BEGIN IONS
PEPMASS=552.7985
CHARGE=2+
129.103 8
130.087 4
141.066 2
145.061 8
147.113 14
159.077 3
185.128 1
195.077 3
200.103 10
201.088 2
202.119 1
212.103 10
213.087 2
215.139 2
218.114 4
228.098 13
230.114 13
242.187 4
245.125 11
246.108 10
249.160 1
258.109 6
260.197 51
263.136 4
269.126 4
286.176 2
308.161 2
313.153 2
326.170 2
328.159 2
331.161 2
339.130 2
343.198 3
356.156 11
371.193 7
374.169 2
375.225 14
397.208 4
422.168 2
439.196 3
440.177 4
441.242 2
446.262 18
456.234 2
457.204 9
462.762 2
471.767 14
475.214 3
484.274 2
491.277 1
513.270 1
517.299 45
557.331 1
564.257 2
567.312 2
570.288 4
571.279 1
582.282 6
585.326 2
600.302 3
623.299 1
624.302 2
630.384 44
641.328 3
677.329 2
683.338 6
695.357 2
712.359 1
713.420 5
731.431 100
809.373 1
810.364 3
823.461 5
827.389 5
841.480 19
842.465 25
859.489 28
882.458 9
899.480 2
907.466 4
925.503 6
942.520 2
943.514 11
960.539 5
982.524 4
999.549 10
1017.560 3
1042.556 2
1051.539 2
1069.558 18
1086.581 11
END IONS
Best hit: SGTQTLAADLK (almost certain, 99%)
Modifications: none; Monoisotopic mass: 1103.5823 Da; Explained intensity: 77%; Backbone bonds with an ion: 10 of 10; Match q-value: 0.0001; Residues the ladder does not order: none
What each peak is: 129.103: y1-H2O, 130.087: y1-NH3, 141.066: internal GT-H2O, 145.061: b2, 147.113: y1, 159.077: internal GT, 185.128: internal LA, 202.119: internal TQ-CO, 212.103: internal TQ-H2O, 215.139: internal TL, 218.114: a3, 228.098: b3-H2O, 230.114: internal TQ, 242.187: y2-H2O, 246.108: b3, 258.109: internal AAD, 260.197: y2, 286.176: internal TLA, 313.153: internal TQT-H2O, 331.161: internal TQT, 343.198: internal QTL, 356.156: b4-H2O, 371.193: internal LAAD, 374.169: b4, 375.225: y3, 446.262: y4, 457.204: b5-H2O, 471.767: y9-H2O++, 475.214: b5, 517.299: y5, 570.288: b6-H2O, 571.279: b6-NH3, 630.384: y6, 641.328: b7-H2O, 712.359: b8-H2O, 713.420: y7-H2O, 731.431: y7, 827.389: b9-H2O, 841.480: y8-H2O, 842.465: y8-NH3, 859.489: y8, 942.520: y9-H2O, 943.514: y9-NH3, 960.539: y9, 999.549: y10-H2O, 1017.560: y10

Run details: Species in the dataset: Spodoptera frugiperda and Trichoplusia ni. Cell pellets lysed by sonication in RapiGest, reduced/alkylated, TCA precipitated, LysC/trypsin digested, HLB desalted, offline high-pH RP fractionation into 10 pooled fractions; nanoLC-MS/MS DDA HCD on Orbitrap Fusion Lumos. The enzyme used for digestion was trypsin. Note that fragments of known charge are reported as if singly charged.